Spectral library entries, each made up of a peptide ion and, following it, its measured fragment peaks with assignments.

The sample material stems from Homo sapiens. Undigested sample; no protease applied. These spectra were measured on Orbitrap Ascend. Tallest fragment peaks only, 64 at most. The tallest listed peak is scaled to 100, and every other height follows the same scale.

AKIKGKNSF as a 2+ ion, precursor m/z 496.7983
120.081 2 immonium F
129.102 23
155.118 1
166.087 1 y1
186.125 1
200.139 10 b2
242.187 2
253.118 2 y2
270.181 2
295.213 3 b3-18
313.224 5 b3
370.742 1 b7^2+
397.235 2 y7^2+
427.304 1 int KIKG
488.289 2 precursor-17^2+
552.279 8 y5
626.438 1 b6
628.382 2
663.348 2 y6-17
680.373 17 y6
735.369 3
740.484 1 b7
775.449 2 y7-18
776.437 3 y7-17
793.457 23 y7
827.515 8 b8
845.527 6
921.548 6 y8
946.576 2
974.567 9
992.593 100 precursor
Probability correct: 0.99

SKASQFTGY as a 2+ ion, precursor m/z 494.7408
119.049 9
120.081 20 immonium F
123.044 7
129.102 40
131.081 5 int AS-28
136.076 100 immonium Y
147.044 7
159.076 8 int AS
165.055 46
182.081 100 y1
187.144 7
193.097 42
198.124 7 b2-18
216.098 7 int SQ
216.134 25 b2
221.129 12 int FT-28
223.108 12
231.113 6 int FT-18
239.103 94 y2
249.124 11 int FT
251.103 6
261.160 5
269.161 8 b3-18
287.135 5 int ASQ
287.171 8 b3
311.171 4
315.167 5
335.197 16
340.151 25 y3
353.208 7
374.204 10 b4
433.174 4
434.207 10 int ASQF
467.224 8
469.208 7 y4-18
476.215 7
487.219 11 y4
502.262 24 b5
517.237 9
535.247 7
575.262 6
597.268 4 y5-18
614.292 6
621.335 6 a6
631.317 7 b6-18
640.304 5
649.332 30 b6
695.310 5
704.372 6
715.342 7
732.369 29 b7-18
739.377 13
750.380 47 b7
755.336 9 y7-18
772.373 5
785.416 6
789.389 18 b8-18
790.381 7 b8-17
807.401 51 b8
809.379 5
826.405 23
926.436 11
969.465 20
988.551 40
Probability correct: 0.99